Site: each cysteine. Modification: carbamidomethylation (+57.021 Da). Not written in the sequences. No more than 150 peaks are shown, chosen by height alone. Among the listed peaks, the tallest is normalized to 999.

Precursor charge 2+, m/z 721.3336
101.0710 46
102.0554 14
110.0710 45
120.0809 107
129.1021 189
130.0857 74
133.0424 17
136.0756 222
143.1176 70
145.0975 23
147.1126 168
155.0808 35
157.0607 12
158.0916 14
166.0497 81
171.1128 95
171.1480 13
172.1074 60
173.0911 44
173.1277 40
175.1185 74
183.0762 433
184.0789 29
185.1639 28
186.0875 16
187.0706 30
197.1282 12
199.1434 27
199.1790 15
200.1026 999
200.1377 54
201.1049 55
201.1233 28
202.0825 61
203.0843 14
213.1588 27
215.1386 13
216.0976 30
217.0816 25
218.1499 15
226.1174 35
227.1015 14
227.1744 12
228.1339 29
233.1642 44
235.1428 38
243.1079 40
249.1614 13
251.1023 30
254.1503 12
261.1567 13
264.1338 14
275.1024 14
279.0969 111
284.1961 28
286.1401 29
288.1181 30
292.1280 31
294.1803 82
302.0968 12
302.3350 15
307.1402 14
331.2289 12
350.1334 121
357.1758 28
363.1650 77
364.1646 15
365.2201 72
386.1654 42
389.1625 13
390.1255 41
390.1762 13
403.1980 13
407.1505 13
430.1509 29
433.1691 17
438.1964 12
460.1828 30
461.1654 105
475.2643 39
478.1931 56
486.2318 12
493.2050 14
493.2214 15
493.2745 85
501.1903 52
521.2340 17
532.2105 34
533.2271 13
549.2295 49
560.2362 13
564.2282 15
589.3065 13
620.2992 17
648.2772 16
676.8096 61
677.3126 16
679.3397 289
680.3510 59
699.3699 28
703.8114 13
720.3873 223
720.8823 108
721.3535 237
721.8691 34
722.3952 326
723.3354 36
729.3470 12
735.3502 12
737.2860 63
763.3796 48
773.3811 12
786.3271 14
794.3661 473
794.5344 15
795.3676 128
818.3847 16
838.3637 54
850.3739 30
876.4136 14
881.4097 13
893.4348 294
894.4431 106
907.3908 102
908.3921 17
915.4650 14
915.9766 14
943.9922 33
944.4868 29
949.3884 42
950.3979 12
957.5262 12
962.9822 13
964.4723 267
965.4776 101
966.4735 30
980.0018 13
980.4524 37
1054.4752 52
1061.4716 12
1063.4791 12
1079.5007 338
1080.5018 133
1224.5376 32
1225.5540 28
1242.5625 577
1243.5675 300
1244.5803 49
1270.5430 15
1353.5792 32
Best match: AQYDAVDGEQAFK, 99%
Modified residues: none
Monoisotopic mass: 1440.6521 Da
Mass error: +0.4 ppm
Share of listed intensity explained: 67%
Cleavages seen: 10 of 12
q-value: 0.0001
Interpreted peaks: 147.1126 (y1) | 294.1803 (y2) | 365.2201 (y3) | 493.2745 (y4) | 679.3397 (y6) | 794.3661 (y7) | 893.4348 (y8) | 964.4723 (y9) | 1079.5007 (y10) | 1242.5625 (y11) | 200.1026 (b2) | 363.1650 (b3) | 478.1931 (b4) | 549.2295 (b5) | 949.3884 (b9) | 129.1021 (y1-H2O) | 130.0857 (y1-NH3) | 475.2643 (y4-H2O) | 876.4136 (y8-NH3) | 676.8096 (y12-H2O(2+)) | 183.0762 (b2-NH3) | 460.1828 (b4-H2O) | 461.1654 (b4-NH3) | 172.1074 (a2) | 521.2340 (a5) | 143.1176 (int. AV-CO) | 171.1128 (int. AV) | 187.0706 (int. DA) | 251.1023 (int. YD-CO) | 264.1338 (int. QY-CO) | 279.0969 (int. YD) | 286.1401 (int. DAV) | 292.1280 (int. QY) | 302.0968 (int. DGE) | 350.1334 (int. YDA) | 386.1654 (int. GEQA) | 101.0710 (imm(Q)) | 102.0554 (imm(E)) | 120.0809 (imm(F)) | 136.0756 (imm(Y)) | 184.0789 (b2-NH3 M+1) | 201.1049 (b2 M+1) | 364.1646 (b3 M+1) | 677.3126 (y12-H2O(2+) M+1) | 795.3676 (y7 M+1) | 894.4431 (y8 M+1) | 950.3979 (b9 M+1) | 965.4776 (y9 M+1) | 966.4735 (y9 M+2) | 1080.5018 (y10 M+1) | 1243.5675 (y11 M+1) | 1244.5803 (y11 M+2)

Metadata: The sample was digested using trypsin.